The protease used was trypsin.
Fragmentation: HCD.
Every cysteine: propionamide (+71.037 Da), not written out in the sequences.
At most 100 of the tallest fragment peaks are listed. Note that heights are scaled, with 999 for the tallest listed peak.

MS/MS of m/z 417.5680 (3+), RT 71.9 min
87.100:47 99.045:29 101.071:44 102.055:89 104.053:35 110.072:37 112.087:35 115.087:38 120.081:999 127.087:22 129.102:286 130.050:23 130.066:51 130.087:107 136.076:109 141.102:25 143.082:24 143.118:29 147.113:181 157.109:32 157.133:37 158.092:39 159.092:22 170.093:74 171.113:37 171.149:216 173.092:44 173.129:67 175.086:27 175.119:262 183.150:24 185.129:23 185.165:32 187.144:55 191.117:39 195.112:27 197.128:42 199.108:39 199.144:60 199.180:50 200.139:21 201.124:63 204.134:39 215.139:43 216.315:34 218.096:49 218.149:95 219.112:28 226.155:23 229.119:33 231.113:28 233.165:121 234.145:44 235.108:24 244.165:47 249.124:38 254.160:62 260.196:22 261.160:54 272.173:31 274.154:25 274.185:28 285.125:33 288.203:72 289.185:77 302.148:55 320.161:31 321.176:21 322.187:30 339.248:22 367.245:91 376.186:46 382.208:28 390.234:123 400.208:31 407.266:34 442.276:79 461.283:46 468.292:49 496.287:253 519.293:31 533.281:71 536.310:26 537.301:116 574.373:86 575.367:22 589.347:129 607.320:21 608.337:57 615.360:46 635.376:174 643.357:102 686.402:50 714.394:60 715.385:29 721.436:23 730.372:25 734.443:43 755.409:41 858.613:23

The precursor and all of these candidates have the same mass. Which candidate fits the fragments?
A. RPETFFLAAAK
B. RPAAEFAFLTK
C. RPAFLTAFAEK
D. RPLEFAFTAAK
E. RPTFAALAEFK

Option D, RPLEFAFTAAK.

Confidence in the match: high
Fragment assignments: 102.055: immonium E; 112.087: immonium R-NH3; 115.087: internal AA-CO; 120.081: immonium F; 129.102: y1-H2O; 130.087: y1-NH3; 143.082: internal AA; 147.113: y1; 173.092: internal TA; 175.119: b3-H2O 2+; 191.117: internal FA-CO; 200.139: y2-H2O; 201.124: y2-NH3; 218.149: y2; 219.112: internal FA; 231.113: internal FT-H2O; 249.124: internal FT; 254.160: b2; 289.185: y3; 302.148: internal AFT-H2O; 320.161: internal AFT; 322.187: b5 2+; 339.248: a3; 367.245: b3; 390.234: y4; 468.292: a4; 496.287: b4; 519.293: y5-H2O; 537.301: y5; 608.337: y6; 615.360: a5; 643.357: b5; 686.402: a6; 714.394: b6; 755.409: y7